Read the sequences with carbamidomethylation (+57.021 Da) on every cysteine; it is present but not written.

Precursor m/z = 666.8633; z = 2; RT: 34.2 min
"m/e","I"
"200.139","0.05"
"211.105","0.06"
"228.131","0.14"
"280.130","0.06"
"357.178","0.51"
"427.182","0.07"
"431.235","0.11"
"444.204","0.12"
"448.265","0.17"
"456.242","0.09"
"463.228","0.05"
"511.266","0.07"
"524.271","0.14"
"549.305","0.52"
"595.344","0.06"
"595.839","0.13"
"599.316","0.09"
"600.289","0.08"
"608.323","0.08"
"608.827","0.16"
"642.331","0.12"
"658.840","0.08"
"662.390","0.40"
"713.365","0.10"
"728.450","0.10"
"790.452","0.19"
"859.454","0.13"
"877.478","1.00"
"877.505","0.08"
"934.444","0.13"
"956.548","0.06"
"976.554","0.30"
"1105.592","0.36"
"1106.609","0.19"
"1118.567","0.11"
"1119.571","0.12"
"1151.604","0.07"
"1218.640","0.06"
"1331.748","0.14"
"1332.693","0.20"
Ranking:
  VQEVSQITMGLK [99%]
Modifications: none
Formula: C57H101N15O19S
Precursor error: +0.1 ppm
Backbone bonds with an ion: 7 of 11
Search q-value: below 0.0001
From protein: Replicative DNA helicase (CCNA_01737, A0A0H3C7A8)
Protein positions: 369-380
Labelled peaks:
  200.14 a_2
  211.11 b_2-NH3
  228.13 b_2
  357.18 b_3
  431.24 y_4-NH3
  448.27 y_4
  456.24 b_4
  549.31 y_5
  608.32 y_11-H2O^2
  608.83 y_11-NH3^2
  662.39 y_6
  790.45 y_7
  859.45 y_8-H2O
  877.48 y_8
  976.55 y_9
  1105.59 y_10

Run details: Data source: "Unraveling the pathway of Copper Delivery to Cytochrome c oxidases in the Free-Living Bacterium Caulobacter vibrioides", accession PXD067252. Taxon: Caulobacter vibrioides NA1000. Experimental condition: strain: NA1000; material: whole cells. The protease used was trypsin. The data come from timsTOF Pro.